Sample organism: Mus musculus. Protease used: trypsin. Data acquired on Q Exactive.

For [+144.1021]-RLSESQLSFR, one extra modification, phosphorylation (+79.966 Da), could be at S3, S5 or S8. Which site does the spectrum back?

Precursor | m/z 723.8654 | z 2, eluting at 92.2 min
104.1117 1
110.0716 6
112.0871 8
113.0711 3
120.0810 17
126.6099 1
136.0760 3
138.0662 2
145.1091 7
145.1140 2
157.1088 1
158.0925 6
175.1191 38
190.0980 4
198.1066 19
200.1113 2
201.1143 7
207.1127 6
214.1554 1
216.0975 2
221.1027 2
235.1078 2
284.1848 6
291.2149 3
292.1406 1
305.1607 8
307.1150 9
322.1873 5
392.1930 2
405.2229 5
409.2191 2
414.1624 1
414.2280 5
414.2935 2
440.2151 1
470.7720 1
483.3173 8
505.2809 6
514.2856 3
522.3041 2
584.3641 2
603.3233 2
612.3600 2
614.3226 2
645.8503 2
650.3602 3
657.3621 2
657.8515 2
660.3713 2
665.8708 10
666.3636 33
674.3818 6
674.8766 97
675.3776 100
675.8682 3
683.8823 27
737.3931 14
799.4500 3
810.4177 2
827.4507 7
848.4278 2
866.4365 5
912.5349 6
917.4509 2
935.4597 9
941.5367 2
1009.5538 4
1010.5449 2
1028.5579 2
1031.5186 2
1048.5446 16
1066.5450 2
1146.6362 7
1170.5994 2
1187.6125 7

Ion evidence (y6 at 737.3931 and y7 at 866.4365) fits S3, not S5. ion(s): y5 at 650.3602, y6 at 737.3931 and y7 at 866.4365 | fits: S3 | does not fit: S8. Answer: S3 ([+144.1021]-RLS[+79.9663]ESQLSFR).

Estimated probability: 99%
Annotated peaks: 112.0871 [imm R-17] | 120.0810 [imm F] | 145.1091 [tag ion] | 157.1088 [y1-18] | 158.0925 [y1-17] | 175.1191 [y1] | 207.1127 [int SF-28] | 216.0975 [int SQ] | 235.1078 [int SF] | 305.1607 [y2-17] | 322.1873 [y2] | 392.1930 [y3-17] | 409.2191 [y3] | 414.2280 [b6-98(2+)] | 414.2935 [b2] | 470.7720 [b7-98(2+)] | 483.3173 [b3-98] | 505.2809 [y4-17] | 514.2856 [b8-98(2+)] | 522.3041 [y4] | 612.3600 [b4-98] | 650.3602 [y5] | 674.8766 [precursor-98(2+)] | 675.3776 [precursor-98(2+) iso1] | 737.3931 [y6] | 827.4507 [b6-98] | 848.4278 [y7-18] | 866.4365 [y7] | 935.4597 [y8-98] | 1048.5446 [y9-98]